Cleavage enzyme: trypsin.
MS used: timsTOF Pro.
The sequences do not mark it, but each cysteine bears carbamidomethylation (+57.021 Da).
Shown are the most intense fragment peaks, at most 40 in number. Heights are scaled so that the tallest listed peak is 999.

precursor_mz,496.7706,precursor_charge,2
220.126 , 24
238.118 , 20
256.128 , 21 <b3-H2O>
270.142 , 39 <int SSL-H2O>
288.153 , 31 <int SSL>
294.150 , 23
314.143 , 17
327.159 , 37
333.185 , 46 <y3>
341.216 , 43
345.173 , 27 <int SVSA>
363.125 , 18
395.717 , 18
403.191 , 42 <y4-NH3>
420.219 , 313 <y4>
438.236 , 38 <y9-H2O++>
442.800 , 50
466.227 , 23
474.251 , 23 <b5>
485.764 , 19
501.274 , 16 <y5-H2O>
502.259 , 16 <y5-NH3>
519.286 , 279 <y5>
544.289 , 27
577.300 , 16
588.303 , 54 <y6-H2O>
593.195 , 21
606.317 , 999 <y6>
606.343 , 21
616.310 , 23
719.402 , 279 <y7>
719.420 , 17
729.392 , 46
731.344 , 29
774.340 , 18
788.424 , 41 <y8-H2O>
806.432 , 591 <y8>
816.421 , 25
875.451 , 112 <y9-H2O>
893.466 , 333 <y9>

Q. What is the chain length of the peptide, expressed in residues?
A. Its length is 10 residues.

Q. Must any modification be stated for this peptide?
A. Nope.

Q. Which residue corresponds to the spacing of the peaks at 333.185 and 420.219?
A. Difference 87.034, in line with serine (S) (residue mass 87.032).

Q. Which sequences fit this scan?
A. VSSLSVSASR (0.99)

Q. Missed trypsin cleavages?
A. No missed sites.